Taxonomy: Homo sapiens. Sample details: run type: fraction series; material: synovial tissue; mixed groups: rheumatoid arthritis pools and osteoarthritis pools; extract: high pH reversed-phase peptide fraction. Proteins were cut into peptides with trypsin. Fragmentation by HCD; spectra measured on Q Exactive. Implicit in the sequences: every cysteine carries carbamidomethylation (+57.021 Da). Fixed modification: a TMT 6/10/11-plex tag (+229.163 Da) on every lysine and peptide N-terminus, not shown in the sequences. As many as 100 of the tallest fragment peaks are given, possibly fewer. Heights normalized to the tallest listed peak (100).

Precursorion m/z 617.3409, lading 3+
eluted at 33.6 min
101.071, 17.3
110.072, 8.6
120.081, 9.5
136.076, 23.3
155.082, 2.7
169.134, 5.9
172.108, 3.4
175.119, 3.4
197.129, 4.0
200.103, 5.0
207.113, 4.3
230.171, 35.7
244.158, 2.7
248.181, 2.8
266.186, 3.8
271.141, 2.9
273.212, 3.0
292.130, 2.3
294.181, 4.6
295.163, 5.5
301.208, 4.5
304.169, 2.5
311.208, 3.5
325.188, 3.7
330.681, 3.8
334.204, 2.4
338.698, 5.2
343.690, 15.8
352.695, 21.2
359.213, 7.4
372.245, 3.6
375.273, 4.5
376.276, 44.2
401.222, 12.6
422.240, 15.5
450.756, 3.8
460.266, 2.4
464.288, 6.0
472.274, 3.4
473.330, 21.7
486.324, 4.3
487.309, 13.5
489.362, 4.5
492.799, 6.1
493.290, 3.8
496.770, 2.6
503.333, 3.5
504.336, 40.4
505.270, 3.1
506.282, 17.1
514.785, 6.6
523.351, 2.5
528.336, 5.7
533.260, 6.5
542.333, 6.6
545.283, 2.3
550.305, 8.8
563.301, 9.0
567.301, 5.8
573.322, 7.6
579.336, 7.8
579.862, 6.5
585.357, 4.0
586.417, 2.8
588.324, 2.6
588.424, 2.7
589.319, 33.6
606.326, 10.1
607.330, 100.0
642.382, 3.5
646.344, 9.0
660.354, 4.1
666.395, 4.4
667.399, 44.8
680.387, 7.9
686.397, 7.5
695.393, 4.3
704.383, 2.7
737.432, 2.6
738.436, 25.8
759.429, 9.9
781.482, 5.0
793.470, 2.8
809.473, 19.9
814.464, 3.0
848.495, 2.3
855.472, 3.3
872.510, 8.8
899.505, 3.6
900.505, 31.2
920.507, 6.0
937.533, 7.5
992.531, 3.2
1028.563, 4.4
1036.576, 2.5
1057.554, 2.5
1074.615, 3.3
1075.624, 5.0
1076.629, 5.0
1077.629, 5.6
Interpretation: NQTLQNEILGHTPR [90%]
Mods: only the fixed ones | Monoisotopic mass: 1849.0009 Da | Cleavages seen: 7 of 13 | Residues whose order the peaks leave open: N1-Q2, L4-Q5, N6-E7, G10-P13
Fragment annotation: immonium Q (101.071); immonium H (110.072); y1 (175.119); cleaved tag (230.171); b2 (472.274); y5 (567.301); b3 (573.322); y6 (680.387); y7 (793.470); b5 (814.464); b7 (1057.554)